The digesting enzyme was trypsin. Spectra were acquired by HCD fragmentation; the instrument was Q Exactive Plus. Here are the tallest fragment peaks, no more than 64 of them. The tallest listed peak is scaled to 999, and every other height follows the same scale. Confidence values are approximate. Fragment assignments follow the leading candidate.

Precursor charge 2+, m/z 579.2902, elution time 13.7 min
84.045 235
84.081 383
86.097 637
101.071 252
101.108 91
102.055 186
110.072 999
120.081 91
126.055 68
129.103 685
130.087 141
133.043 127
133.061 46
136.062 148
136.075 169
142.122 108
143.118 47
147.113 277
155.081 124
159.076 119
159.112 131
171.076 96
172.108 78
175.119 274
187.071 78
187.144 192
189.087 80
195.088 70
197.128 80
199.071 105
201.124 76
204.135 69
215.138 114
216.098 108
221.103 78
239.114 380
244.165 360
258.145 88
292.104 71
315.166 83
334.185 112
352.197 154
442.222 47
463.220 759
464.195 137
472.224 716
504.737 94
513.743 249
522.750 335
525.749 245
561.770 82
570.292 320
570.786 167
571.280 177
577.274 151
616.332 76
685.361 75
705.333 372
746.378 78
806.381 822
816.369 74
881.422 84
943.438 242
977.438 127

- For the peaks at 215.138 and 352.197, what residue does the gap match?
  Gap of 137.059 observed, consistent with residue mass 137.059 for histidine (H).

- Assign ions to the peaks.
  110.072: imm H, 806.381: y6, 463.220: y7-H2O++, 472.224: y7++, 86.097: imm L/I, 239.114: int TH, 705.333: y5, 522.750: y8++, 175.119: y1, 101.071: imm Q, 513.743: y8-H2O++, 943.438: y7, 84.045: imm E-H2O, 187.144: a2, 102.055: imm E, 352.197: b3, 577.274: y4, 464.195: y3, 133.043: imm C(cam), 215.138: b2, 334.185: b3-H2O, 197.128: b2-H2O, 221.103: int TH-H2O

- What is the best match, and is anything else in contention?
  1) ITHTQIC[+57.0215]ER (very high, 99%)